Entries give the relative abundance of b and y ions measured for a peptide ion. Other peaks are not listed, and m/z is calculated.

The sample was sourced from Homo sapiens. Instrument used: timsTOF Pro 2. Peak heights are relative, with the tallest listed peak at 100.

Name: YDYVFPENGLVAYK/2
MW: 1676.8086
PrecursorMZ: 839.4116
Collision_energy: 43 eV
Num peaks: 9
279.098 52 b2
442.161 100 b3
480.282 71 y4
541.229 10 b4
650.387 73 y6
688.298 62 b5
893.473 86 y8
990.525 54 y9
1137.594 38 y10

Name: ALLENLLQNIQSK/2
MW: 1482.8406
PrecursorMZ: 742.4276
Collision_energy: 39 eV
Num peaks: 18
234.145 25 y2
298.213 29 b3
362.203 27 y3
427.255 12 b4
475.287 15 y4
541.298 29 b5
589.330 19 y5
654.382 38 b6
717.389 52 y6
767.466 17 b7
830.473 100 y7
895.525 11 b8
943.557 36 y8
1009.568 27 b9
1057.600 37 y9
1122.652 20 b10
1186.643 31 y10
1299.727 11 y11

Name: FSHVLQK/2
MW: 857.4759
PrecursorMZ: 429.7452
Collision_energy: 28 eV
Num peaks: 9
235.108 100 b2
372.167 93 b3
388.255 67 y3
471.235 46 b4
487.324 51 y4
584.319 72 b5
624.383 73 y5
711.415 59 y6
712.378 39 b6

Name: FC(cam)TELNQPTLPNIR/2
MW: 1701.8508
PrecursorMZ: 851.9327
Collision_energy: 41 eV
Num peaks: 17
308.106 19 b2
409.154 6 b3
499.299 30 y4
538.197 26 b4
612.383 9 y5
651.281 12 b5
713.430 13 y6
765.324 11 b6
810.483 100 y7
893.382 15 b7
938.542 16 y8
990.435 7 b8
1052.585 12 y9
1165.669 7 y10
1204.567 3 b10
1294.711 2 y11
1395.759 9 y12

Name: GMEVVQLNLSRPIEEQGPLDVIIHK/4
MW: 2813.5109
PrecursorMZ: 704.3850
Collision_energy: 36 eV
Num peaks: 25
284.172 91 y2
318.112 64 b3
397.256 30 y3
417.180 62 b4
467.790 89 y8^2
496.300 85 y9^2
510.340 58 y4
516.249 28 b5
560.330 97 y10^2
609.408 100 y5
644.307 46 b6
662.856 100 b12^2
724.435 67 y6
757.391 50 b7
794.441 83 y14^2
837.519 38 y7
916.007 81 y16^2
934.572 56 y8
972.549 39 y17^2
984.518 44 b9
991.594 8 y9
1029.571 66 y18^2
1086.113 79 y19^2
1150.142 89 y20^2
1209.639 49 b22^2

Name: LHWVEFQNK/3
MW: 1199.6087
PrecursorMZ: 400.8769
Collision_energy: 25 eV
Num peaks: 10
251.150 49 b2
261.156 25 y2
389.214 51 y3
437.230 100 b3
527.759 3 b8^2
536.283 75 y4
536.298 27 b4
665.325 32 y5
665.341 47 b5
812.409 21 b6

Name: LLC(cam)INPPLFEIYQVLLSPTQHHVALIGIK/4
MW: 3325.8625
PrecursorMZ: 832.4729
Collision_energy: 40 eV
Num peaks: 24
317.218 34 y3
387.206 48 b3
500.290 43 b4
543.386 39 y5
614.333 43 b5
614.424 27 y6
657.388 85 y12^2
700.904 65 y13^2
711.386 38 b6
713.492 20 y7
757.446 91 y14^2
813.988 100 y15^2
850.551 4 y8
863.522 24 y16^2
921.523 21 b8
927.552 46 y17^2
987.610 13 y9
1009.083 37 y18^2
1065.625 37 y19^2
1068.591 32 b9
1130.147 33 y20^2
1197.634 29 b10
1216.716 8 y11
1513.885 23 y14

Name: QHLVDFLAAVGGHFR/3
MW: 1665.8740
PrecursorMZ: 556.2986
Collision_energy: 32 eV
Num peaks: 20
336.682 20 y6^2
379.209 15 b3
427.232 16 b7^2
459.246 14 y3
462.751 17 b8^2
478.277 11 b4
516.268 14 y4
573.289 100 y5
593.304 13 b5
672.358 18 y6
673.354 20 b13^2
740.373 20 b6
743.395 30 y7
814.432 35 y8
853.457 19 b7
924.494 7 b8
927.516 11 y9
995.531 18 b9
1074.584 10 y10
1189.611 9 y11